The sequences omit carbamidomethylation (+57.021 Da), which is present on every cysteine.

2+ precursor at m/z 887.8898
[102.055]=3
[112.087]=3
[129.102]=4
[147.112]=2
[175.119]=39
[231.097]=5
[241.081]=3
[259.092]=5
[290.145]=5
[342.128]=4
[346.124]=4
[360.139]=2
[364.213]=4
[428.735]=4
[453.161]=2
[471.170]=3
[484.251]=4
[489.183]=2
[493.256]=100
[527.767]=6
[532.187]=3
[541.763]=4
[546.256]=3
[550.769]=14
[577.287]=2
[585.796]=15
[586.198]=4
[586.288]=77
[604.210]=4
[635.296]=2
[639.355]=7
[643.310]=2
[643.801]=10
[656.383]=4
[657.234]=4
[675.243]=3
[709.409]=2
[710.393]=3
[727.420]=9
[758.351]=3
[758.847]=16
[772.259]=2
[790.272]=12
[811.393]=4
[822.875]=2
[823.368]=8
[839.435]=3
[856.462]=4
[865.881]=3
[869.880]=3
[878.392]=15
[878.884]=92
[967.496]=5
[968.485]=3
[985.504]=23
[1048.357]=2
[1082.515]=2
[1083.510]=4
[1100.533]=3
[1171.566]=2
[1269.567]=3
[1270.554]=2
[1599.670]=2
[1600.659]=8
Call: EETEDAN(deam)EEAPLRDR
Confidence: 0.99
Elemental formula: C70H111N21O33 | Theoretical neutral mass: 1773.7653 Da | Matched intensity: 87% | From protein: Sarcalumenin (SRL, Q86TD4) | Protein positions: 21-35 | Residues the ladder does not order: P11-R13
What each peak is:
* 102.06 = a1
* 112.09 = R-17 immonium
* 175.12 = y1
* 231.10 = a2
* 241.08 = b2-18
* 259.09 = b2
* 290.15 = y2
* 342.13 = b3-18
* 346.12 = TED internal
* 360.14 = b3
* 428.74 = y7^2+
* 471.17 = b4-18
* 484.25 = y8-18^2+
* 489.18 = b4
* 493.26 = y8^2+
* 541.76 = y9-18^2+
* 550.77 = y9^2+
* 577.29 = y10-18^2+
* 586.20 = b5-18
* 586.29 = y10^2+
* 604.21 = b5
* 639.36 = y5-17
* 643.80 = y11^2+
* 656.38 = y5
* 657.23 = b6-18
* 675.24 = b6
* 709.41 = y6-18
* 710.39 = y6-17
* 727.42 = y6
* 758.85 = y13^2+
* 772.26 = b7-18
* 790.27 = b7
* 823.37 = y14^2+
* 839.44 = y7-17
* 856.46 = y7
* 878.88 = p-18^2+
* 967.50 = y8-18
* 968.49 = y8-17
* 985.50 = y8
* 1048.36 = b9
* 1082.52 = y9-18
* 1083.51 = y9-17
* 1100.53 = y9
* 1171.57 = y10
* 1269.57 = y11-17
* 1600.66 = b14

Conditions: The sample analysed here came from Homo sapiens. Conditions of this sample: method: strong cation exchange fractionation; extract: strong cation exchange peptide fraction; fraction: SCX fraction 3. The experiment used HCD for fragmentation.